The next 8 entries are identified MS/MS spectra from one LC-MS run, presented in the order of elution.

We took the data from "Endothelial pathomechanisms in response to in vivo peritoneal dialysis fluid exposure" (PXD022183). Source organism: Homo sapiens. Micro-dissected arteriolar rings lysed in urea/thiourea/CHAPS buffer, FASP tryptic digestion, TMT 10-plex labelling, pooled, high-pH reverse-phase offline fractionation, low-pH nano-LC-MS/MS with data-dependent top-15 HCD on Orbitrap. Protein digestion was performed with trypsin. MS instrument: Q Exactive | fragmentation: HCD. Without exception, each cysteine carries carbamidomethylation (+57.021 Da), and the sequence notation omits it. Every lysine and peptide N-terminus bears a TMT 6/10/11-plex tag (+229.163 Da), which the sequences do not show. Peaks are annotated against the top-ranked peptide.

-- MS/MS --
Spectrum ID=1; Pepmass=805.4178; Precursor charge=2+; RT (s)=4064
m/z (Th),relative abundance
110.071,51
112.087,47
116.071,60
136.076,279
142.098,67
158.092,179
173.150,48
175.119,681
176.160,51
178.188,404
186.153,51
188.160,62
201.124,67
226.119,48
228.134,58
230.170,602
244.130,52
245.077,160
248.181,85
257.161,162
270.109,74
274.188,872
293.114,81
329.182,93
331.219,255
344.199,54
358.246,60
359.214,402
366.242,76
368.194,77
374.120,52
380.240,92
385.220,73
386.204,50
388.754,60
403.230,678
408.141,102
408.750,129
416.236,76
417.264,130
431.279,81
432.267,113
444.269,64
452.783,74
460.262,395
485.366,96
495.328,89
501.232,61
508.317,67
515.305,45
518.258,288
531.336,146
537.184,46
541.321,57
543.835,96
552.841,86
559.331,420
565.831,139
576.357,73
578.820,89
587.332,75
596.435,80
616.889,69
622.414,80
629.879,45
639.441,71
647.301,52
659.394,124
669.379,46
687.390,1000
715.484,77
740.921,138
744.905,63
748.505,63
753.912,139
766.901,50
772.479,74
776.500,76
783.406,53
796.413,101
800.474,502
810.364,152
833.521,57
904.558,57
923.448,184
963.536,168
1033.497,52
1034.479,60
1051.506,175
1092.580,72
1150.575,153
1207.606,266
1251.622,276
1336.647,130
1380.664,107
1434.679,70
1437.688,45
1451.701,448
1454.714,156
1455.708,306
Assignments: y1 (175.12), y2 (274.19), y3 (403.23), y4 (518.26), y5 (647.30), y6 (810.36), y7 (923.45), y8 (1051.51), y9 (1150.58), y10 (1251.62), b1 (359.21), b2 (460.26), b3 (559.33), b4 (687.39), b5 (800.47), b6 (963.54), b7 (1092.58), b8 (1207.61), b9 (1336.65), y1-NH3 (158.09), y2-NH3 (257.16), y3-H2O (385.22), y3-NH3 (386.20), y4-NH3 (501.23), y8-H2O (1033.50), y8-NH3 (1034.48), b3-H2O (541.32), b4-H2O (669.38), a1 (331.22), a2 (432.27), a3 (531.34), a4 (659.39), a5 (772.48), prec-H2O^2+ (796.41), int. TV (201.12), int. VQ (228.13), int. ED (245.08), int. YE (293.11), int. TVQ (329.18), int. EDE (374.12), int. YED (408.14), int. YEDE (537.18), R-NH3 immonium (112.09), Y immonium (136.08), intact tag (230.17)
Putative peptide: ETVQLYEDEVR
Confidence: secure, 99%
PTMs: only the fixed ones
Error: +0.8 ppm
Backbone bonds with an ion: 10 of 10
Measured neutral mass: 1608.821 Da

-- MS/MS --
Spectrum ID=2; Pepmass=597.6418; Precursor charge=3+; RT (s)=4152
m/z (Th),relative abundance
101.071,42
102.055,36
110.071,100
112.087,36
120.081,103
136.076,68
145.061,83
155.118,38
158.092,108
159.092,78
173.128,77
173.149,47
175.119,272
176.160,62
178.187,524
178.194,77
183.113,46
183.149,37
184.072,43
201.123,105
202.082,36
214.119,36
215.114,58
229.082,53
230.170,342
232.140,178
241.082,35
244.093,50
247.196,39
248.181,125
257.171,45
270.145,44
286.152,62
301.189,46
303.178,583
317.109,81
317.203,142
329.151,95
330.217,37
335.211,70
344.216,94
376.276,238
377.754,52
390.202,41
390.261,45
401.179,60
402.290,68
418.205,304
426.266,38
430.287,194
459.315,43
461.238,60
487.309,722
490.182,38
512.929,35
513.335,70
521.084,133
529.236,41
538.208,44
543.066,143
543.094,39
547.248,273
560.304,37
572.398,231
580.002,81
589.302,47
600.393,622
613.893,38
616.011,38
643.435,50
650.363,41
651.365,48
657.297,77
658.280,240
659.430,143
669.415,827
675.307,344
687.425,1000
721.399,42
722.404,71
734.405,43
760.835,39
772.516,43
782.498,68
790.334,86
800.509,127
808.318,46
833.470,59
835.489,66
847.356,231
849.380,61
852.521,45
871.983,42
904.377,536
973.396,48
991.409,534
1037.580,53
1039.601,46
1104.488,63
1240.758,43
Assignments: y1 (175.12), y2 (232.14), y3 (303.18), y4 (418.21), y5 (547.25), y6 (675.31), y7 (790.33), y8 (847.36), y9 (904.38), y10 (991.41), y11 (1104.49), b1 (317.20), b2 (430.29), b3 (487.31), b4 (600.39), b5 (687.43), b6 (800.51), y1-NH3 (158.09), y2-NH3 (215.11), y3-NH3 (286.15), y4-NH3 (401.18), y5-H2O (529.24), y6-H2O (657.30), y6-NH3 (658.28), y6-H2O^2+ (329.15), y10-H2O (973.40), b5-H2O (669.42), b6-H2O (782.50), a2 (402.29), a3 (459.32), a4 (572.40), a5 (659.43), a6 (772.52), int. SG (145.06), int. LS-CO (173.13), int. LS-H2O (183.11), int. SGG-H2O (184.07), int. LS (201.12), int. SGG (202.08), int. DQ (244.09), int. SGGD (317.11), Q immonium (101.07), E immonium (102.06), R-NH3 immonium (112.09), intact tag (230.17)
Putative peptide: SLGLSLSGGDQEDAGR
Confidence: secure, 99%
PTMs: only the fixed ones
Error: +1.5 ppm
Backbone bonds with an ion: 15 of 15
Measured neutral mass: 1789.904 Da

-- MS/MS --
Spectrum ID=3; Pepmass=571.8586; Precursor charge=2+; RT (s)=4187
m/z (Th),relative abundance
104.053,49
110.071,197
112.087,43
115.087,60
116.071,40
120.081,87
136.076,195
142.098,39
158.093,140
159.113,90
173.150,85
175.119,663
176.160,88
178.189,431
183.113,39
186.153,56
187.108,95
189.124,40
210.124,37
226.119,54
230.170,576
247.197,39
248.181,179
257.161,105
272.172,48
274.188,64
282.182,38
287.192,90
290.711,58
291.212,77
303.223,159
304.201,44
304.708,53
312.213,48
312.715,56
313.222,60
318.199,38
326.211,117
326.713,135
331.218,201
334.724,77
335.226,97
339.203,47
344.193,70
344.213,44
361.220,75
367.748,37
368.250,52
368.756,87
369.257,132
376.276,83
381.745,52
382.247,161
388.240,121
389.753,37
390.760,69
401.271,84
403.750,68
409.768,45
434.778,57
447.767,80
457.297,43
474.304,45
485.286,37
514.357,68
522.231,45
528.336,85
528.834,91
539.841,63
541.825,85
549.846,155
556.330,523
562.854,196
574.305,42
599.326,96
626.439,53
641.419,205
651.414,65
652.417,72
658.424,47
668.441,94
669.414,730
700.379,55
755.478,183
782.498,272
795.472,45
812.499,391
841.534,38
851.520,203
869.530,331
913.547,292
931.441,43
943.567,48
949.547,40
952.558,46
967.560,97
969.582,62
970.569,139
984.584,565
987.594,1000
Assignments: y1 (175.12), y2 (274.19), y3 (361.22), y4 (474.30), y6 (658.42), y7 (755.48), y8 (812.50), b1 (331.22), b2 (388.24), b4 (556.33), b5 (669.41), b6 (782.50), b7 (869.53), y1-NH3 (158.09), y2-NH3 (257.16), y3-NH3 (344.19), y8-NH3 (795.47), b7-H2O (851.52), a1 (303.22), a3 (457.30), a4 (528.34), a5 (641.42), a7 (841.53), prec-H2O^2+ (562.85), int. GPA (226.12), int. PAL (282.18), int. GPAL (339.20), R-NH3 immonium (112.09), intact tag (230.17)
Putative peptide: TGPALLSVR
Confidence: secure, 99%
PTMs: only the fixed ones
Error: +0.4 ppm
Backbone bonds with an ion: 8 of 8
Measured neutral mass: 1141.703 Da

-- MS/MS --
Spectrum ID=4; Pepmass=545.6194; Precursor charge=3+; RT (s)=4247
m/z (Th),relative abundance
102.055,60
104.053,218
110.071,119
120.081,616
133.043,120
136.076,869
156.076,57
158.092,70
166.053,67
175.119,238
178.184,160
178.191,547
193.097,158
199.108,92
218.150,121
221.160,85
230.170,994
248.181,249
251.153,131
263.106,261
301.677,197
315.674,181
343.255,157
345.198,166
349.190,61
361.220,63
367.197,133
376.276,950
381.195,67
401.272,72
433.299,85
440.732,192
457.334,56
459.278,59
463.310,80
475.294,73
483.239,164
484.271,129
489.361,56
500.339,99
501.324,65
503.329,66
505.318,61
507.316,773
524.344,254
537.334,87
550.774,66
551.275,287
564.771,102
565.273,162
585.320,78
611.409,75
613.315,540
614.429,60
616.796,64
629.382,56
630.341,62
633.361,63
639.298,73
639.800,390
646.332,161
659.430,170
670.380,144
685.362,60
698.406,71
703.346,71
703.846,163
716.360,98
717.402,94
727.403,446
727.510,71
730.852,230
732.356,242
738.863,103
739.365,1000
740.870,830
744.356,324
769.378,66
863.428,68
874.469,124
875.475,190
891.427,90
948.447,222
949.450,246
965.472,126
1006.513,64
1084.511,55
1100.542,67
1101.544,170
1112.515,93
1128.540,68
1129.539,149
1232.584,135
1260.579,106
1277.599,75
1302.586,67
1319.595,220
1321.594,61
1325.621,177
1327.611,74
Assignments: y1 (376.28), y2 (507.32), y3 (670.38), y4 (727.40), y5 (874.47), b1 (345.20), b2^2+ (251.15), b3 (630.34), b3^2+ (315.67), b4^2+ (381.20), b6 (965.47), b6^2+ (483.24), b7 (1128.54), b7^2+ (564.77), b2-NH3 (484.27), b3-NH3 (613.32), b4-NH3 (744.36), b5-NH3 (891.43), b6-NH3 (948.45), a7 (1100.54), E immonium (102.06), M immonium (104.05), F immonium (120.08), Y immonium (136.08), intact tag (230.17), b6-NH3 13C (949.45)
Putative peptide: DREMFGYMK
Confidence: secure, 99%
PTMs: only the fixed ones
Error: +0.1 ppm
Backbone bonds with an ion: 8 of 8
Measured neutral mass: 1633.836 Da

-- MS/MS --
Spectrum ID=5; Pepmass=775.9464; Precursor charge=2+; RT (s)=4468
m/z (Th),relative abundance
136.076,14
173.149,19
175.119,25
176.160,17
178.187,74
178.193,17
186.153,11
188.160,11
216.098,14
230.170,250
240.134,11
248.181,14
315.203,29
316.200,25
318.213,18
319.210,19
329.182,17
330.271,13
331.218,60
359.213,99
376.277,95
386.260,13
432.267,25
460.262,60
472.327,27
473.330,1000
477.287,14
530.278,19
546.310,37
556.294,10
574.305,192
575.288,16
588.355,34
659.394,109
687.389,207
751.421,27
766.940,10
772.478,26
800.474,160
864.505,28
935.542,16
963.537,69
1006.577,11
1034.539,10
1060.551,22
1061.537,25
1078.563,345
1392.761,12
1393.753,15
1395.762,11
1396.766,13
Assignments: y1 (376.28), y2 (473.33), y3 (588.36), y4 (751.42), y5 (864.51), b1 (359.21), b2 (460.26), b3 (574.31), b4 (687.39), b5 (800.47), b6 (963.54), b7 (1078.56), b3-H2O (556.29), b7-H2O (1060.55), b7-NH3 (1061.54), a1 (331.22), a2 (432.27), a4 (659.39), a5 (772.48), a6 (935.54), prec-H2O^2+ (766.94), int. TN (216.10), int. TNL (329.18), Y immonium (136.08), intact tag (230.17)
Putative peptide: ETNLLYDPK
Confidence: secure, 99%
PTMs: only the fixed ones
Error: +1.6 ppm
Backbone bonds with an ion: 8 of 8
Measured neutral mass: 1549.878 Da

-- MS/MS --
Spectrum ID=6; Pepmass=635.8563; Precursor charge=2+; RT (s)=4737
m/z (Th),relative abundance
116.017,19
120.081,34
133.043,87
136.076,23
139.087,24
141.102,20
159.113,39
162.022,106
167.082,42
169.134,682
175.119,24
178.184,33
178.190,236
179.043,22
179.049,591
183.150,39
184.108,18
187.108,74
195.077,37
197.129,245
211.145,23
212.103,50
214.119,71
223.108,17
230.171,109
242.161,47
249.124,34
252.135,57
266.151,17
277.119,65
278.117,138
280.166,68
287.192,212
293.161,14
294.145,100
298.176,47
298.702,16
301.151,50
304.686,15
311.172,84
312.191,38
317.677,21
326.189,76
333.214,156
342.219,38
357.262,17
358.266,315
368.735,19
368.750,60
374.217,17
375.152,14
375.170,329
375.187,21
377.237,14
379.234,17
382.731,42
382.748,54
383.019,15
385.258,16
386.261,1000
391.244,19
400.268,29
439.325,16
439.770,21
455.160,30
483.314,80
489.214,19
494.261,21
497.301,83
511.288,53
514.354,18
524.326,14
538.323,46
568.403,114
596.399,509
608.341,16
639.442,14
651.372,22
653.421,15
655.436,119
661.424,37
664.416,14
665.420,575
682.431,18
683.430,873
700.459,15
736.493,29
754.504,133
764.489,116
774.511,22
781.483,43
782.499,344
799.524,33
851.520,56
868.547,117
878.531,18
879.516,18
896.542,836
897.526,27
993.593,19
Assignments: y1 (179.05), y2 (278.12), y3 (375.17), y4 (489.21), b1 (287.19), b2 (386.26), b3 (483.31), b4 (596.40), b5 (683.43), b6 (782.50), b7 (896.54), b8 (993.59), b5-H2O (665.42), b6-H2O (764.49), b7-H2O (878.53), b7-NH3 (879.52), a2 (358.27), a4 (568.40), a5 (655.44), a6 (754.50), a7 (868.55), int. SV-CO (159.11), int. VP-CO (169.13), int. PL-CO (183.15), int. NP-CO (184.11), int. SV (187.11), int. VP (197.13), int. PL (211.15), int. NP (212.10), int. VN (214.12), int. PLS-H2O (280.17), int. PLS (298.18), int. SVN (301.15), int. VNP (311.17), int. PLSVN (511.29), int. PLSVNP (608.34), C(cam) immonium (133.04), intact tag (230.17)
Putative peptide: GVPLSVNPVC
Confidence: secure, 99%
PTMs: only the fixed ones
Error: +2.1 ppm
Backbone bonds with an ion: 9 of 9
Measured neutral mass: 1269.698 Da

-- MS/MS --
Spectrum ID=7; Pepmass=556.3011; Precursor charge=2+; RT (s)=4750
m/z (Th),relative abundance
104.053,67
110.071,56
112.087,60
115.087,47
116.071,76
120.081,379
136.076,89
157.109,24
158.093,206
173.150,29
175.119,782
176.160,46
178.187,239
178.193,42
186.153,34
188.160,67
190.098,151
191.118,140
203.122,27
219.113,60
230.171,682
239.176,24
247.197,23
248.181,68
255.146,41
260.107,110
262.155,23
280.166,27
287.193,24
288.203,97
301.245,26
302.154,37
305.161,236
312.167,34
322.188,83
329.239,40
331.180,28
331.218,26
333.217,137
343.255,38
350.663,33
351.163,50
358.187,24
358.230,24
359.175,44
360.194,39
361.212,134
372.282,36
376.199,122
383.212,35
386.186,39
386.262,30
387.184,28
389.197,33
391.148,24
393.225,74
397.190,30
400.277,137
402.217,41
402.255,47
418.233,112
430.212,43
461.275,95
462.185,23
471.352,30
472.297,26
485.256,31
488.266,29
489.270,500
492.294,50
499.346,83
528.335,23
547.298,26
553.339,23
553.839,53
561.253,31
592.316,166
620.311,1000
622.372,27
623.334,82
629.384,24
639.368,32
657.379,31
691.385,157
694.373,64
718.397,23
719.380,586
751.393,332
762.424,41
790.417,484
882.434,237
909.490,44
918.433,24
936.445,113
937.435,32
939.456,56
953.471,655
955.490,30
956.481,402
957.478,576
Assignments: y1 (175.12), y2 (322.19), y3 (393.23), y4 (492.29), y5 (623.33), y5^2+ (312.17), y6 (694.37), y7 (751.39), y7^2+ (376.20), b1 (361.21), b2 (418.23), b3 (489.27), b4 (620.31), b5 (719.38), b6 (790.42), y1-H2O (157.11), y1-NH3 (158.09), y2-NH3 (305.16), a1 (333.22), a3 (461.28), a4 (592.32), a5 (691.39), a6 (762.42), prec-H2O^2+ (547.30), int. AF-CO (191.12), int. AF (219.11), int. GAM (260.11), int. AMV (302.15), int. GAMV (359.18), M immonium (104.05), R-NH3 immonium (112.09), F immonium (120.08), intact tag (230.17)
Putative peptide: MGAMVAFR
Confidence: secure, 99%
PTMs: only the fixed ones
Error: -0.4 ppm
Backbone bonds with an ion: 7 of 7
Measured neutral mass: 1110.588 Da

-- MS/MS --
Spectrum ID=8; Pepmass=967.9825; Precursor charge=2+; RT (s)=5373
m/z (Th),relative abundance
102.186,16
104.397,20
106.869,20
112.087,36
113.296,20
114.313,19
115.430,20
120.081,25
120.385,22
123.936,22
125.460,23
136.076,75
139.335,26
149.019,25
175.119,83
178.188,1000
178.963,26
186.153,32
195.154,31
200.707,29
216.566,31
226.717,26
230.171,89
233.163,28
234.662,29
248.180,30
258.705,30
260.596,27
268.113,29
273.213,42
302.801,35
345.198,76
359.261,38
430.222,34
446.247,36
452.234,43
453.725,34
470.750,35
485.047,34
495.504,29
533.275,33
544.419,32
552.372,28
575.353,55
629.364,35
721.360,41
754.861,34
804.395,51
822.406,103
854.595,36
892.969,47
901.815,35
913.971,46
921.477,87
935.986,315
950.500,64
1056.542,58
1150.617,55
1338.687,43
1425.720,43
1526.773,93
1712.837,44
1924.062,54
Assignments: y1 (175.12), y5 (575.35), b1 (345.20), b2 (446.25), b3 (533.28), b5 (721.36), b6 (822.41), b7 (921.48), y8-CH4SO (950.50), y10-CH4SO (1150.62), y12-CH4SO (1338.69), y13-CH4SO (1425.72), y14-CH4SO (1526.77), b6-H2O (804.40), prec-CH4SO^2+ (935.99), R-NH3 immonium (112.09), Y immonium (136.08), intact tag (230.17)
Putative peptide: DTSTSTVYM[+15.9949]ELSSLR
Confidence: secure, 99%
PTMs: oxidation on M9
Error: -0.1 ppm
Backbone bonds with an ion: 8 of 14
Measured neutral mass: 1933.950 Da